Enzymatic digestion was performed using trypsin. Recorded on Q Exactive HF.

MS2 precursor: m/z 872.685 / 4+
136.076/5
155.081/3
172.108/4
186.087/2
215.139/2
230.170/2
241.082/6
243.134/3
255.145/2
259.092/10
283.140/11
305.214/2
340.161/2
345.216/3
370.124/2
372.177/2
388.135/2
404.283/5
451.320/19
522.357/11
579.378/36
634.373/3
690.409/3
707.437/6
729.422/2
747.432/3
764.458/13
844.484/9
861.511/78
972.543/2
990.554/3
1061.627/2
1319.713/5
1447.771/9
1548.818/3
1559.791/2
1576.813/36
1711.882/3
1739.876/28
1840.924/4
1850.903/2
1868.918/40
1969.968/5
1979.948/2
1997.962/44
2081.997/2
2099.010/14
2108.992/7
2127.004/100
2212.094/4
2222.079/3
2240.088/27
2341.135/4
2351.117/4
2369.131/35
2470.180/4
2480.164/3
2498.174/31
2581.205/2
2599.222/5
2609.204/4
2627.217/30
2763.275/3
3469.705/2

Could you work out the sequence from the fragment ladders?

The precursor at m/z 872.685 with charge 4+ has a neutral mass of 3486.711 Da.

In the y series, reading runs from the C-terminus and begins at water plus a proton (19.018):
y1 451.320: +432.302 = K(+304.21)
y2 522.357: +71.037 = A
y3 579.378: +57.021 = G
y4 707.437: +128.059 = Q
y5 764.458: +57.021 = G
y6 861.511: +97.053 = P
y7 990.554: +129.043 = E
From the final y ion to the full peptide (MH+): 2497.16 = a gap of unknown composition

Take a proton (1.007) as the start and read the b series from the N-terminus:
b1 404.283: +403.276 = V with the terminal +304.21
b3 634.373: +230.090 = a gap that may be E + T, or M + V (this step gives no order)
b 1061.627: +427.254 = a gap of unknown composition
b 1319.713: +258.086 = tentatively E + E
b 1447.771: +128.058 = Q
b 1576.813: +129.042 = E
b 1739.876: +163.063 = Y
b 1868.918: +129.042 = E
b 1997.962: +129.044 = E
b 2127.004: +129.042 = E
b 2240.088: +113.084 = L/I
b 2369.131: +129.043 = E
b 2498.174: +129.043 = E
b 2627.217: +129.043 = E

Sequence with mass gaps: [TMTpro]-V[230.090][427.254][258.086]QEYEEELEEEPGQGAK[TMTpro]. L stands for leucine or isoleucine, which have the same mass.

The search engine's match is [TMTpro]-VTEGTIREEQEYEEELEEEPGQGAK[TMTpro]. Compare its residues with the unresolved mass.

230.090 = TE (calculated 230.090)
427.254 = GTIR (calculated 427.254)
258.086 = EE (calculated 258.085)
Whole peptide: calculated 3486.714 Da, measured 3486.711.

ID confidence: 99%
Explained peaks:
imm Y	136.076
internal PG	155.081
internal GQ	186.087
internal TI	215.139
internal EE-H2O	241.082
internal EL	243.134
internal EE	259.092
internal PGQ	283.140
cleaved tag	305.214
internal PGQG	340.161
internal EEE-H2O	370.124
internal EEL	372.177
internal EEE	388.135
b1	404.283
y1	451.320
y2	522.357
y3	579.378
b3	634.373
y4-NH3	690.409
y4	707.437
y5-NH3	747.432
y5	764.458
y6-NH3	844.484
y6	861.511
y7-H2O	972.543
y7	990.554
b7	1061.627
b9	1319.713
b10	1447.771
a11	1548.818
b11-NH3	1559.791
b11	1576.813
a12	1711.882
b12	1739.876
a13	1840.924
b13-H2O	1850.903
b13	1868.918
a14	1969.968
b14-H2O	1979.948
b14	1997.962
a15	2099.010
b15-H2O	2108.992
b15	2127.004
a16	2212.094
b16-H2O	2222.079
b16	2240.088
a17	2341.135
b17-H2O	2351.117
b17	2369.131
a18	2470.180
b18-H2O	2480.164
b18	2498.174
a19	2599.222
b19-H2O	2609.204
b19	2627.217
b21-H2O	2763.275